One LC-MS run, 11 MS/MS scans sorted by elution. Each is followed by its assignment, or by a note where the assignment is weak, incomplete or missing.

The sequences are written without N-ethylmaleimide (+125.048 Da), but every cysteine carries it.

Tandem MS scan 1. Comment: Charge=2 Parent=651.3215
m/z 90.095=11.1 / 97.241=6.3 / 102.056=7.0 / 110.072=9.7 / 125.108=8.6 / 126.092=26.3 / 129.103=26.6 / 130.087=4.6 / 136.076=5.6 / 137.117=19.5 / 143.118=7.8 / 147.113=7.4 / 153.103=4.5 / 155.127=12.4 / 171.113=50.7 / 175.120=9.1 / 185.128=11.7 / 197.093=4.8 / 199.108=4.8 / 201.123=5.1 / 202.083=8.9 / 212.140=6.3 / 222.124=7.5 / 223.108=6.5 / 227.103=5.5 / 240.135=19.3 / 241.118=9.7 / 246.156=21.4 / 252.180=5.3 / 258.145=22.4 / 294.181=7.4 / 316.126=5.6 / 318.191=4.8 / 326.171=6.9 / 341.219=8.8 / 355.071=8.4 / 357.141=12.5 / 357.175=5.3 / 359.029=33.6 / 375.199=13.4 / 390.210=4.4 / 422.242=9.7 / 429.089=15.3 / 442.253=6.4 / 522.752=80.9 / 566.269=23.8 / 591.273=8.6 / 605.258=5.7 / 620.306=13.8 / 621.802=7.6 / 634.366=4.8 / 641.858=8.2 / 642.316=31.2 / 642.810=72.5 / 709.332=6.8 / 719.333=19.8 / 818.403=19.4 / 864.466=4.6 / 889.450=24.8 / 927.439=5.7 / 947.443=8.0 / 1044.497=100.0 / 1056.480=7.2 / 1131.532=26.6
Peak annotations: {"immonium E": 102.056, "a1+": 143.118, "b1+": 171.113, "y1+": 175.120, "PE-CO internal": 199.108, "PE internal": 227.103, "b2-H2O+": 240.135, "b2-NH3+": 241.118, "y2+": 246.156, "b2+": 258.145, "PEV internal": 326.171, "EVQ internal": 357.175, "y3+": 375.199, "y9++": 522.752, "y10++": 566.269, "y5+": 591.273, "precursor-H2O++": 642.316, "precursor-NH3++": 642.810, "y6+": 719.333, "y7+": 818.403, "b8+": 927.439, "y8+": 947.443, "y9+": 1044.497, "b9+": 1056.480, "y10+": 1131.532}
Peptide call: [Acetyl]-KSPEVQTDEAR [0.90]

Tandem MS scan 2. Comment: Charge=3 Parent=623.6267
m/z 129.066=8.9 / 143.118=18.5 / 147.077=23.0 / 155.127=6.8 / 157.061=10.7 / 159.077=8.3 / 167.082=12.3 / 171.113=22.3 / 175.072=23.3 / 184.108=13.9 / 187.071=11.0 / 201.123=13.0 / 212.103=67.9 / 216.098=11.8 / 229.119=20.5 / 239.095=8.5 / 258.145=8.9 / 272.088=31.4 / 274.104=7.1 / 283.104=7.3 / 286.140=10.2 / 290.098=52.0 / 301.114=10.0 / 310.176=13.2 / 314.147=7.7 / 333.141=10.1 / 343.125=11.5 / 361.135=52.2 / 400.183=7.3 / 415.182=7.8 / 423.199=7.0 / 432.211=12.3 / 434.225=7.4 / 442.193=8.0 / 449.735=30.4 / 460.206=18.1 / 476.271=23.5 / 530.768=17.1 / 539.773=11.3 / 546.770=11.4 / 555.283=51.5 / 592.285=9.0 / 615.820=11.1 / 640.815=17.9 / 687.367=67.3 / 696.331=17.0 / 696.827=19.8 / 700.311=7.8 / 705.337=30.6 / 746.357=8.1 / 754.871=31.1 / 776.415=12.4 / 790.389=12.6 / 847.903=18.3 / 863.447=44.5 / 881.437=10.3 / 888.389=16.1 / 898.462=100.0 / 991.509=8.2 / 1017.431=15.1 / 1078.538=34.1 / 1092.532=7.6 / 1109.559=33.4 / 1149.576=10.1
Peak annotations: {"AV-CO internal": 143.118, "a2+": 147.077, "y1+": 155.127, "b2-H2O+": 157.061, "DA-CO internal": 159.077, "AV internal": 171.113, "b2+": 175.072, "NP-CO internal": 184.108, "DA internal": 187.071, "VE-CO internal": 201.123, "NP internal": 212.103, "VE internal": 229.119, "b3-H2O+": 272.088, "SDA internal": 274.104, "EGN-H2O internal": 283.104, "DAV internal": 286.140, "b3+": 290.098, "EGN internal": 301.114, "a4+": 333.141, "b4-H2O+": 343.125, "b4+": 361.135, "VEGN internal": 400.183, "DAVE internal": 415.182, "NPNP internal": 423.199, "a5+": 432.211, "b5-H2O+": 442.193, "y8++": 449.735, "b5+": 460.206, "y4+": 476.271, "y10-NH3++": 546.770, "y10++": 555.283, "y12++": 640.815, "y6+": 687.367, "y13-H2O++": 696.331, "y13-NH3++": 696.827, "y13++": 705.337, "y14-NH3++": 746.357, "y14++": 754.871, "y15++": 790.389, "y16++": 847.903, "y8-NH3+": 881.437, "y8+": 898.462, "y10-NH3+": 1092.532, "y10+": 1109.559}
Peptide call: SSDAVEGNPNPNPNPSHK[Label:13C(6)15N(2)] [0.99]

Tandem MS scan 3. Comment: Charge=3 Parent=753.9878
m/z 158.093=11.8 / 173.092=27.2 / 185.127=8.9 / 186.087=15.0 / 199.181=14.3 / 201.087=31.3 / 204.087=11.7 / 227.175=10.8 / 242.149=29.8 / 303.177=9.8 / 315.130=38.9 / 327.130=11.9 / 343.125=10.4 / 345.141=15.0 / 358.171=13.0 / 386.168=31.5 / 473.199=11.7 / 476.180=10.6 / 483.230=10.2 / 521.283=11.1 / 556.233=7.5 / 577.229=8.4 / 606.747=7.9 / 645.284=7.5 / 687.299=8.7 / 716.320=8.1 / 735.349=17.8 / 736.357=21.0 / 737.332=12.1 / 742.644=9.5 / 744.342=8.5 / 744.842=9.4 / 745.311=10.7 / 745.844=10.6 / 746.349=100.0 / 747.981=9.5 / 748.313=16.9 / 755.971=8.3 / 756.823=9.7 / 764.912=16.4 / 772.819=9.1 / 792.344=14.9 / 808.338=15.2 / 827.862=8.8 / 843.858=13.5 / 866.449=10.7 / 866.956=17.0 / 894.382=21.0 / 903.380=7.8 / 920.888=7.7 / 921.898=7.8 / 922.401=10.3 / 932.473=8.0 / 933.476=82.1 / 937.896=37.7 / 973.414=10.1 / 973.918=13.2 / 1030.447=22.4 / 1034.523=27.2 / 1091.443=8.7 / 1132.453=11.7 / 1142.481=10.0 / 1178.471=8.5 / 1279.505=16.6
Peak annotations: no ion series assigned
Peptide call: no peptide assigned

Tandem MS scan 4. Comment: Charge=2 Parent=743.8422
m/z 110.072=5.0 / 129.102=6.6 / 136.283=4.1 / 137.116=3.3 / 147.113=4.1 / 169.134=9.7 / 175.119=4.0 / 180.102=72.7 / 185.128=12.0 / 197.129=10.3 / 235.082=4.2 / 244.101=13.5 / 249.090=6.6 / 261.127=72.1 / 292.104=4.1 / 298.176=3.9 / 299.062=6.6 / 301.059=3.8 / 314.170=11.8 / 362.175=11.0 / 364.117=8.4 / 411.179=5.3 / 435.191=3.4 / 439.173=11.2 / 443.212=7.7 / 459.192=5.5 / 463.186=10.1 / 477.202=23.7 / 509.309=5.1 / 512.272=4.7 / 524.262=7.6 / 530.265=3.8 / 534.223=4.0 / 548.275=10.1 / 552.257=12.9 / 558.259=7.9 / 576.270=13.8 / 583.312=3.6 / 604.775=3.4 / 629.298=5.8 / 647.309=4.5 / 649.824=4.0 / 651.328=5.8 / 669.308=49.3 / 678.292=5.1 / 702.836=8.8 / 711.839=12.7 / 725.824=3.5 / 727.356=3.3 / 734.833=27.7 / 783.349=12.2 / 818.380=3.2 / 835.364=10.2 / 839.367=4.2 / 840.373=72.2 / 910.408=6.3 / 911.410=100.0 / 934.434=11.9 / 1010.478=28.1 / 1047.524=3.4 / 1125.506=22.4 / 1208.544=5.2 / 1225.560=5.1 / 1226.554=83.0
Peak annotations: {"y1+": 185.128, "b2-CH4SO+": 197.129, "M[Oxidation]T internal": 249.090, "b2+": 261.127, "b3-CH4SO+": 298.176, "y2+": 314.170, "b3+": 362.175, "M[Oxidation]TD internal": 364.117, "y3+": 443.212, "b4-H2O+": 459.192, "M[Oxidation]TDV internal": 463.186, "b4+": 477.202, "b5-CH4SO+": 512.272, "a5+": 548.275, "b5-H2O+": 558.259, "b5+": 576.270, "b6-CH4SO+": 583.312, "y11-H2O++": 604.775, "b6-H2O+": 629.298, "b6+": 647.309, "y5+": 669.308, "y12-H2O++": 678.292, "precursor-CH4SO++": 711.839, "precursor-H2O++": 734.833, "y6+": 783.349, "y7+": 840.373, "y8+": 911.410, "y9+": 1010.478, "y10+": 1125.506, "y11-H2O+": 1208.544, "y11+": 1226.554}
Peptide call: LM[Oxidation]TDVAGNPEEER[Label:13C(6)15N(4)] [0.99]

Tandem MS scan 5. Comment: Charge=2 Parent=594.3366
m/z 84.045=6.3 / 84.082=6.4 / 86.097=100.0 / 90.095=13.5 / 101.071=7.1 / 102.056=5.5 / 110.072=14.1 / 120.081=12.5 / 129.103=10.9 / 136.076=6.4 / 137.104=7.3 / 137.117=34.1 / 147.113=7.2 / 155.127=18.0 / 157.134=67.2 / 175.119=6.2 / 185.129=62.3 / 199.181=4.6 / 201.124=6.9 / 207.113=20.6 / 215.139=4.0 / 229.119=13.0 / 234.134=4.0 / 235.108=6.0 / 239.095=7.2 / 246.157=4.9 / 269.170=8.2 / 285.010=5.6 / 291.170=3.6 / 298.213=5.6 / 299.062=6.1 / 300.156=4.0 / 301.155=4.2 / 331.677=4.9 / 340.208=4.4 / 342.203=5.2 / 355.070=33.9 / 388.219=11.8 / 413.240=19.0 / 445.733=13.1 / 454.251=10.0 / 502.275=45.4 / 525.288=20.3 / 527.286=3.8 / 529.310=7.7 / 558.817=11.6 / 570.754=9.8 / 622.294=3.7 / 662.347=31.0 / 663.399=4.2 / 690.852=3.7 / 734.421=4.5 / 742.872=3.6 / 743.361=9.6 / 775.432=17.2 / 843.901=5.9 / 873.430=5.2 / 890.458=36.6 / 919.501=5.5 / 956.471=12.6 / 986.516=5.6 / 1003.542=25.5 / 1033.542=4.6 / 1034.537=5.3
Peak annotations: {"immonium L/I": 86.097, "immonium H": 110.072, "y1-H2O+": 137.117, "y1+": 155.127, "a2+": 157.134, "b2+": 185.129, "ID-CO internal": 201.124, "ID internal": 229.119, "y2+": 269.170, "b3+": 298.213, "y6++": 331.677, "y3+": 340.208, "LID internal": 342.203, "y7++": 388.219, "b4+": 413.240, "y8++": 445.733, "y4+": 454.251, "y9++": 502.275, "y5+": 525.288, "y10++": 558.817, "y6+": 662.347, "b7+": 734.421, "y7+": 775.432, "y8-NH3+": 873.430, "y8+": 890.458, "b9+": 919.501, "y9-NH3+": 986.516, "y9+": 1003.542, "b10+": 1033.542, "b10+ isotope": 1034.537}
Peptide call: ALIDLHANANK[Label:13C(6)15N(2)] [0.99]

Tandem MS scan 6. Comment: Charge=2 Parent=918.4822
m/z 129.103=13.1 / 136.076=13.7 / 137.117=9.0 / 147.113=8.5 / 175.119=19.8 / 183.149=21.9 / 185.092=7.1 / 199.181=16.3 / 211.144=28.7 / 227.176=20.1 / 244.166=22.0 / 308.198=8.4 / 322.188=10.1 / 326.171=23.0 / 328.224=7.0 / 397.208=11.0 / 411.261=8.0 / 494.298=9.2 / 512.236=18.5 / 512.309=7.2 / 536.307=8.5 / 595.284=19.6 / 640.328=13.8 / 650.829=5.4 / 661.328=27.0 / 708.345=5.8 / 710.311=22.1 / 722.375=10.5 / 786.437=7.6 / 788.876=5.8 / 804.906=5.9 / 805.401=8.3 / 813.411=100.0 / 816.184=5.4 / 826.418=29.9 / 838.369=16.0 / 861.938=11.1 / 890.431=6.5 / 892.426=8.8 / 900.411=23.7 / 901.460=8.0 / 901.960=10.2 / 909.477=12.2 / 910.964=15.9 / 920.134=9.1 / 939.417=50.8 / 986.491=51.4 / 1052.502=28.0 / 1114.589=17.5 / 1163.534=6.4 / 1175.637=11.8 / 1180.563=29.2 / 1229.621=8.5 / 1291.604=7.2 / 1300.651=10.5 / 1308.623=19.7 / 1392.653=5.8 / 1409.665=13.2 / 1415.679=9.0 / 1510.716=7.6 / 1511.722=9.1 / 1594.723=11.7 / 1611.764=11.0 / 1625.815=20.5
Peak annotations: {"y1+": 175.119, "a2+": 183.149, "b2+": 211.144, "b3+": 308.198, "PLD internal": 326.171, "APLD internal": 397.208, "PLDAD internal": 512.236, "b5+": 536.307, "PLDADK internal": 640.328, "y11++": 650.829, "y5+": 661.328, "y12++": 708.345, "b7+": 722.375, "y14-NH3++": 804.906, "y14-NH3++ isotope": 805.401, "y14++": 813.411, "precursor-H2O++": 909.477, "y8+": 986.491, "y9+": 1114.589, "b11+": 1175.637, "y10+": 1229.621, "y11+": 1300.651, "y12+": 1415.679, "y14+": 1625.815}
Peptide call: [Delta:H(2)C(2)]-IAPLDADKPLDQQTER [0.50]

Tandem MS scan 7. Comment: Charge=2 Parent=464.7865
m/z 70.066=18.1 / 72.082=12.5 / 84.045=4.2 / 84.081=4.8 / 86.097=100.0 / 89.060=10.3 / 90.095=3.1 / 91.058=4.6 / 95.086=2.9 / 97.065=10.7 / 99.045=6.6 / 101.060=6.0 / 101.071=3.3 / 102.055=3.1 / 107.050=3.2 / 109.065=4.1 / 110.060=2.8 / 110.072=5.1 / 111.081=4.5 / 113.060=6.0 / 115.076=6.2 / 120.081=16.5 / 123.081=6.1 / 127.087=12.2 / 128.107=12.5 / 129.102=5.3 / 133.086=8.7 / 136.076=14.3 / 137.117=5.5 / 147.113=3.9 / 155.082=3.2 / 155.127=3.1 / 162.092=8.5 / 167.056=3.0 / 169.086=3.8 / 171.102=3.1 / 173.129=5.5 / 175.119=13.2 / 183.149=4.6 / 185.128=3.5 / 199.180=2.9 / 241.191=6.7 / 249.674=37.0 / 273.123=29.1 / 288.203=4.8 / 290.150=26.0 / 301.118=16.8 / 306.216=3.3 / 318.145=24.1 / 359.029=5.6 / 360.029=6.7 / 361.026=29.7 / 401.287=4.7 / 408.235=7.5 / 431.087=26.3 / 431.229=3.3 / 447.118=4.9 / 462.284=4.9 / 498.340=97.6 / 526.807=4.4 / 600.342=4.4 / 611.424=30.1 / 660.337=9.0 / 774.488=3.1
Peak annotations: {"immonium P": 70.066, "immonium Q-NH3": 84.045, "immonium L/I": 86.097, "immonium Q": 101.071, "a1+": 127.087, "immonium Y": 136.076, "b1+": 155.082, "y1+": 175.119, "y4++": 249.674, "y2+": 288.203, "a2+": 290.150, "b2-NH3+": 301.118, "y5++": 306.216, "b2+": 318.145, "y3+": 401.287, "b3+": 431.229, "y4+": 498.340, "y5+": 611.424, "y6+": 774.488}
Peptide call: [Delta:H(2)C(2)]-QYLPIIR [0.90]

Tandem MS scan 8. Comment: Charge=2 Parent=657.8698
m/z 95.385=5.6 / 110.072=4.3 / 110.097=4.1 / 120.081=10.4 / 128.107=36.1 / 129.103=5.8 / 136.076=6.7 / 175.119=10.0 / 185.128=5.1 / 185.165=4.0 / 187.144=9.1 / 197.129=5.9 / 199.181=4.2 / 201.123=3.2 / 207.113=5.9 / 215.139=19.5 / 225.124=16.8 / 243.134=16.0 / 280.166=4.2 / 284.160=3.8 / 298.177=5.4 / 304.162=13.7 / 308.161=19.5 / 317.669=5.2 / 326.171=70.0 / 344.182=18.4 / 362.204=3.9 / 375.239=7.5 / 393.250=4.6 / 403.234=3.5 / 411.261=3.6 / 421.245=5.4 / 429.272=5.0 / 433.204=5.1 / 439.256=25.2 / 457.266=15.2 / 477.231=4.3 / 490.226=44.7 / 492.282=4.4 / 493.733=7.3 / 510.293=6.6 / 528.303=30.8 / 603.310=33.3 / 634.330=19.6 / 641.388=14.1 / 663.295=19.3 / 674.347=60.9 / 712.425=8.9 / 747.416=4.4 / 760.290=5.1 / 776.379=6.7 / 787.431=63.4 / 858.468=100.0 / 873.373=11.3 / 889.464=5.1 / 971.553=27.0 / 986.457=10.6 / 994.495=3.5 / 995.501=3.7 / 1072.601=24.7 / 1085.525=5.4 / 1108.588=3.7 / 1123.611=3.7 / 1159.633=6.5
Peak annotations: {"a1+": 128.107, "y1+": 175.119, "IA internal": 185.128, "a2+": 215.139, "b2-H2O+": 225.124, "b2+": 243.134, "y2+": 304.162, "b3-H2O+": 326.171, "b3+": 344.182, "a4+": 429.272, "y3+": 433.204, "b4-H2O+": 439.256, "b4+": 457.266, "y4+": 490.226, "b5-H2O+": 510.293, "b5+": 528.303, "y5+": 603.310, "b6+": 641.388, "y6+": 674.347, "b7+": 712.425, "y7+": 787.431, "y8+": 858.468, "y9+": 971.553, "y10+": 1072.601, "y11+": 1159.633}
Peptide call: [Acetyl]-LSTIALALGEER [0.90]

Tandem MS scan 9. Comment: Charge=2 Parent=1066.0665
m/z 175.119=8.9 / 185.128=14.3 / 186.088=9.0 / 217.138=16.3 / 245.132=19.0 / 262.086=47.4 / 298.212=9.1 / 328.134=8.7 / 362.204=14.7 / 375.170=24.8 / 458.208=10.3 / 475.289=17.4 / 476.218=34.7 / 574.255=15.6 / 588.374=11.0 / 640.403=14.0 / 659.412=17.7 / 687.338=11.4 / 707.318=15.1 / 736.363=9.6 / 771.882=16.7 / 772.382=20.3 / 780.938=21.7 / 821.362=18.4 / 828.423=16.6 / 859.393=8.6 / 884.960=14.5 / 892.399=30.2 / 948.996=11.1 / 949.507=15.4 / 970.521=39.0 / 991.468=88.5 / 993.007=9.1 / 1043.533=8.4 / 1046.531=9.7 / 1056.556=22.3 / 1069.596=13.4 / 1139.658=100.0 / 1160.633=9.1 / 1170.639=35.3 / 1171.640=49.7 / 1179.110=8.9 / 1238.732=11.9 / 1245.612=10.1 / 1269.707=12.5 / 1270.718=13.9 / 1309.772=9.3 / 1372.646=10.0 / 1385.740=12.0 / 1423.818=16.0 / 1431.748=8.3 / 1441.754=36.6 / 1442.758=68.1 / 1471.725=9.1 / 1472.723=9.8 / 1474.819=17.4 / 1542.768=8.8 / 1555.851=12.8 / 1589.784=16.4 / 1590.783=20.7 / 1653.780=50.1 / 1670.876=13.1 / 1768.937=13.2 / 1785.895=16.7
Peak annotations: {"ALL internal": 298.212, "b2+": 328.134, "y3+": 362.204, "y4+": 475.289, "y5+": 588.374, "y6+": 659.412, "b5+": 707.318, "b12++": 736.363, "b13++": 771.882, "b13++ isotope": 772.382, "y14++": 780.938, "b6+": 821.362, "b14++": 828.423, "b15++": 884.960, "b7+": 892.399, "b16++": 948.996, "b8+": 991.468, "precursor-H2O++": 1056.556, "y10+": 1139.658, "y11+": 1238.732, "y12+": 1309.772, "b11+": 1372.646, "y13+": 1423.818, "b12+": 1471.725, "b12+ isotope": 1472.723, "b13+": 1542.768, "b15+": 1768.937}
Peptide call: CVIEHNAVPHFVALLQSK with an M+1 precursor [0.99]

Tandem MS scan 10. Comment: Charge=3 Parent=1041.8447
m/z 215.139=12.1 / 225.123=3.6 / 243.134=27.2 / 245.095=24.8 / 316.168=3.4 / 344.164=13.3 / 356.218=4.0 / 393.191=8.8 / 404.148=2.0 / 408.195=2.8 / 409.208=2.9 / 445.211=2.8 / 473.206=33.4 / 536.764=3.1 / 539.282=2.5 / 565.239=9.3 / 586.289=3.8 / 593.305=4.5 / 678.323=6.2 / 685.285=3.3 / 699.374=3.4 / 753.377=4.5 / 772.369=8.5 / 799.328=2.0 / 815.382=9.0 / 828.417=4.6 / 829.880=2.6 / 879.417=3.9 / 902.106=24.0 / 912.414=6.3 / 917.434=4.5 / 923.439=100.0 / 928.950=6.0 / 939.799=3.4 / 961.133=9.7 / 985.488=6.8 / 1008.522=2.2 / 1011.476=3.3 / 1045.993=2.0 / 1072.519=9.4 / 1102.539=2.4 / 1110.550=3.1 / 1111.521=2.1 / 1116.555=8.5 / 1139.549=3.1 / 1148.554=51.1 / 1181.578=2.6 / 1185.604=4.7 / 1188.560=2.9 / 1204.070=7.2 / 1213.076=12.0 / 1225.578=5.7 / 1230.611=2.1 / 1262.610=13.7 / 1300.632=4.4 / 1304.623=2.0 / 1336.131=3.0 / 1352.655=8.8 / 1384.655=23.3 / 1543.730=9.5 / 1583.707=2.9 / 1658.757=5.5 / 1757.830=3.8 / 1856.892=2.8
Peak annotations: {"a2+": 215.139, "b2-H2O+": 225.123, "b2+": 243.134, "b3+": 356.218, "y3+": 393.191, "y7++": 408.195, "y10++": 536.764, "y5+": 565.239, "y11++": 593.305, "y6+": 678.323, "y14++": 772.369, "y7+": 815.382, "y15++": 829.880, "y16++": 879.417, "y9+": 985.488, "y10-CH4SO+": 1008.522, "y10+": 1072.519, "y11+": 1185.604, "y12+": 1300.632, "y14+": 1543.730, "y15+": 1658.757, "y16+": 1757.830}
Peptide call: ELLPMVEPDN[Deamidated]IIVDGWDISGLHLGDAM[Oxidation]R with an M+1 precursor [0.85] or ELLPMVEPDNIIVDGWDISGLHLGDAM[Oxidation]R with an M+2 precursor [0.05]
Deamidation and a 13C precursor both add about 1 Da.

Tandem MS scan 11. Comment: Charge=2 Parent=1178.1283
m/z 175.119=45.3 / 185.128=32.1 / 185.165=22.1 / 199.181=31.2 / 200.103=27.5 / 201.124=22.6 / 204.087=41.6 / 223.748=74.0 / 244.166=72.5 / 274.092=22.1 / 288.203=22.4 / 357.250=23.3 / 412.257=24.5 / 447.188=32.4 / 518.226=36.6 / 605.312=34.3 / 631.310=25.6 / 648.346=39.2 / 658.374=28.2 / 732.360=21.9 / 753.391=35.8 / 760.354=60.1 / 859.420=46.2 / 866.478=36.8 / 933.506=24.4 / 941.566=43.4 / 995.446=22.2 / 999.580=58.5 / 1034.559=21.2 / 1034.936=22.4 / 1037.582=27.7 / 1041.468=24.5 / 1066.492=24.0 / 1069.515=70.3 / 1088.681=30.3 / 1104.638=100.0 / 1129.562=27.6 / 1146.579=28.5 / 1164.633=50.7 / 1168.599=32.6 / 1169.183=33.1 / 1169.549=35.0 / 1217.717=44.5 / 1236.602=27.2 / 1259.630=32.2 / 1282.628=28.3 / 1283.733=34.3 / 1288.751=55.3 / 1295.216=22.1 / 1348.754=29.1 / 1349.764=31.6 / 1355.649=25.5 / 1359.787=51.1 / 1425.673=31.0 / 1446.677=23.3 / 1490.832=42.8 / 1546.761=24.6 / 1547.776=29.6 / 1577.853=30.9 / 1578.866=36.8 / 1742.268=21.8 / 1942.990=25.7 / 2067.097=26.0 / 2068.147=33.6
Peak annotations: {"a2+": 199.181, "y2+": 244.166, "y3+": 357.250, "b4+": 412.257, "y6+": 658.374, "b7-NH3+": 760.354, "y9+": 941.566, "b9+": 995.446, "b10+": 1066.492, "y10+": 1104.638, "precursor-H2O++": 1168.599, "y11+": 1217.717, "y12+": 1288.751, "y13+": 1359.787, "y14+": 1490.832, "y15+": 1577.853, "y15+ isotope": 1578.866, "y18+": 1942.990}
Peptide call: ILGQSDYSMAAIYGLIDSVLPK with an M+1 precursor [0.99]

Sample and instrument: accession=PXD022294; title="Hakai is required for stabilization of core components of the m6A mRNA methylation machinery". The sample originates from Drosophila melanogaster. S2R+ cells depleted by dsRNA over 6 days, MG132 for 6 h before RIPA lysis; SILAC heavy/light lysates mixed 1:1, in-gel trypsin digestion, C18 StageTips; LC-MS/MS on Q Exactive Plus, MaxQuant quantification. The peptides result from digestion with trypsin. Peptides were fragmented with HCD and the spectra were recorded on Q Exactive Plus.